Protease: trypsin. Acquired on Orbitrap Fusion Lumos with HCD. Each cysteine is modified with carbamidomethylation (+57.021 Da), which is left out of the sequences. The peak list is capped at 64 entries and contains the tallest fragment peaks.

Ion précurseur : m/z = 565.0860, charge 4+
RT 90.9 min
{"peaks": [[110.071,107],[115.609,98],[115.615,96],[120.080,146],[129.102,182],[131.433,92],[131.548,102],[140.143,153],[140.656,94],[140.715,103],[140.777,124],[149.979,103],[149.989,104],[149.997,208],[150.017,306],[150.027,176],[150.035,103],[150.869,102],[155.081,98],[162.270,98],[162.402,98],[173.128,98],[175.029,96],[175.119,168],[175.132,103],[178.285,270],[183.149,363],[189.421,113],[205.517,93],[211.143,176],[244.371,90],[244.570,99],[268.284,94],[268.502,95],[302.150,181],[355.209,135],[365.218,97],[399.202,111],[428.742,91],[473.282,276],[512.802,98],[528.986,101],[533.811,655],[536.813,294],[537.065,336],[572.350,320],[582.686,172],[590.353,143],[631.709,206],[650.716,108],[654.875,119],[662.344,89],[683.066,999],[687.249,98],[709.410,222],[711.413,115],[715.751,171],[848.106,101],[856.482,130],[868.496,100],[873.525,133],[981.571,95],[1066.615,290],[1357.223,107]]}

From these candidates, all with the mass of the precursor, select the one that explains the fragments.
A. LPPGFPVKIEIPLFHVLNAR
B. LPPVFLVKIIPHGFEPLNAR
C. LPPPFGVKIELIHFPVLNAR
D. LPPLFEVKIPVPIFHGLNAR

LPPGFPVKIEIPLFHVLNAR, option A. Matches among the b and y ions: 19 for A, 5 for B, 11 for C and 5 for D.

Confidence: 99%
Fragment matches: y(1) (175.119), y(4) (473.282), y(5) (572.350), y(6) (709.410), y(6)++ (355.209), y(7) (856.482), y(7)++ (428.742), y(9) (1066.615), y(9)++ (533.811), y(10)++ (590.353), y(11)++ (654.875), y(12)++ (711.413), y(15)++ (873.525), y(15)+++ (582.686), y(16)+++ (631.709), y(17)+++ (650.716), y(18)+++ (683.066), y(19)++++ (536.813), b(2) (211.143), b(4) (365.218), a(2) (183.149), int(PG) (155.081), int(PGF) (302.150), int(PPGF) (399.202), imm(H) (110.071), imm(F) (120.080), y(19)++++ 13C (537.065)